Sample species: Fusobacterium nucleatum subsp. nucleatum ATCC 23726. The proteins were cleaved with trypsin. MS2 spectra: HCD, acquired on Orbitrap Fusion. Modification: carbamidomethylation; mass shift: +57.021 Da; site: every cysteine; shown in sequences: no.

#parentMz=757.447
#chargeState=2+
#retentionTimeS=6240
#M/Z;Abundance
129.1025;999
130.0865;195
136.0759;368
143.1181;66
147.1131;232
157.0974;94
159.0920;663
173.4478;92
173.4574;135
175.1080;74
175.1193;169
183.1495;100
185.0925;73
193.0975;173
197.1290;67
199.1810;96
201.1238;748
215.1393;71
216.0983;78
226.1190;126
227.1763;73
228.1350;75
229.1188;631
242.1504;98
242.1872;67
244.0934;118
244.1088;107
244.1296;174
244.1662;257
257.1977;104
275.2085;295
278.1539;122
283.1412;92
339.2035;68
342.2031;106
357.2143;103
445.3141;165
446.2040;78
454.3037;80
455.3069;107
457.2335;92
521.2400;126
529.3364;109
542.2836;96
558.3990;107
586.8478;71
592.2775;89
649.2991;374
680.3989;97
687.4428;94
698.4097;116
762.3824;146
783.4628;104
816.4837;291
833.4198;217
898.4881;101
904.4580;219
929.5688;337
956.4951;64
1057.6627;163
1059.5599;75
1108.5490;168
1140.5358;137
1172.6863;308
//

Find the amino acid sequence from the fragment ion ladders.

Precursor at m/z 757.447 and 2+, hence neutral mass 1512.879 Da.

From the C-terminus, the y series, with water plus one proton (19.018) as its origin:
y1 147.1131: +128.0953 = K
y2 275.2085: +128.0954 = K
y4 445.3141: +170.1056 = perhaps A + V, or G + L/I (order unknown)
y5 558.3990: +113.0849 = L/I
y6 687.4428: +129.0438 = E
y7 816.4837: +129.0409 = E
y8 929.5688: +113.0851 = L/I
y9 1057.6627: +128.0939 = K
y10 1172.6863: +115.0236 = D
Spacing between the final y ion and MH+: 341.20 = a gap that this step does not resolve

The b series goes from the N-terminus, and its starting value is a proton (1.007):
b2 229.1188: +228.1115 = perhaps D + L/I, or E + V, or M + P (order unknown)
b3 342.2031: +113.0843 = L/I
b4 457.2335: +115.0304 = D
b6 698.4097: +241.1762 = perhaps K + L/I (order unknown)
b8 956.4951: +258.0854 = a mass that would fit E + E

What the steps support is [228.1115]LDKLEEL[170.1056]KK; they leave the rest open. Any L could be I.

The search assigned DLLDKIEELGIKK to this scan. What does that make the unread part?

The gap of 228.1115 is DL, calculated 228.111.
The gap of 170.1056 is GI, calculated 170.106.
Whole peptide: calculated 1512.876 Da, measured 1512.879.

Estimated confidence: 99%
Annotation:
129.1025  y1-H2O+
130.0865  y1-NH3+
147.1131  y1+
201.1238  a2+
229.1188  b2+
257.1977  y2-H2O+
275.2085  y2+
342.2031  b3+
357.2143  int(LDK)
445.3141  y4+
457.2335  b4+
529.3364  y9++
558.3990  y5+
586.8478  y10++
680.3989  b6-H2O+
687.4428  y6+
698.4097  b6+
816.4837  y7+
929.5688  y8+
956.4951  b8+
1057.6627  y9+
1172.6863  y10+